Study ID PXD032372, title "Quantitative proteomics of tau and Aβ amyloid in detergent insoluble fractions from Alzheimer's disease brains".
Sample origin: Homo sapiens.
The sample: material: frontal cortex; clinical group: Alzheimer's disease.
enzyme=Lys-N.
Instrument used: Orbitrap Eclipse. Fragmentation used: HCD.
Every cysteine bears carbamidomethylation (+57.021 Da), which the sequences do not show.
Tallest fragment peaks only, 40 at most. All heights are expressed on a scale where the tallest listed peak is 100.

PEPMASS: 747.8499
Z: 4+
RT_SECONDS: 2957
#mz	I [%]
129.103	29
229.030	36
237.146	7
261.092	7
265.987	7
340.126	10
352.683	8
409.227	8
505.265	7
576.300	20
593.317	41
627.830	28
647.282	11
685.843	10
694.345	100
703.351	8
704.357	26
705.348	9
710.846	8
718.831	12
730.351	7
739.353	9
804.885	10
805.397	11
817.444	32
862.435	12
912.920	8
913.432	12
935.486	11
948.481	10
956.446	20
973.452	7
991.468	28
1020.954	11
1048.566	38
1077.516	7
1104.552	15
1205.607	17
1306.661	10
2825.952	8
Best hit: KSSSSVQLMESSESTNTTIEDEDTKVR
Chance of being right: 0.90
PTMs: none | Molecular formula: C119H202N34O53S | Monoisotopic mass: 2987.3877 Da | Precursor mass error: -5.8 ppm | Intensity explained: 38% | Source protein: Isoform B of Calcium/calmodulin-dependent protein kinase type II subunit alpha (CAMK2A, Q9UQM7-2) | Position in protein: 331-357 | Organism: Homo sapiens | Observed mass: 2987.370 Da | Residues whose order the peaks leave open: K1-V6, S12-E13, S14-T15, D21-R27
Peaks accounted for:
862.435: y7
991.468: y8
1104.552: y9
1205.607: y10
1306.661: y11
710.846: y12^2
804.885: y14^2
912.920: y16^2
956.446: y17^2
1020.954: y18^2
576.300: b6
704.357: b7
352.683: b7^2
817.444: b8
409.227: b8^2
948.481: b9
1077.516: b10
973.452: y8-18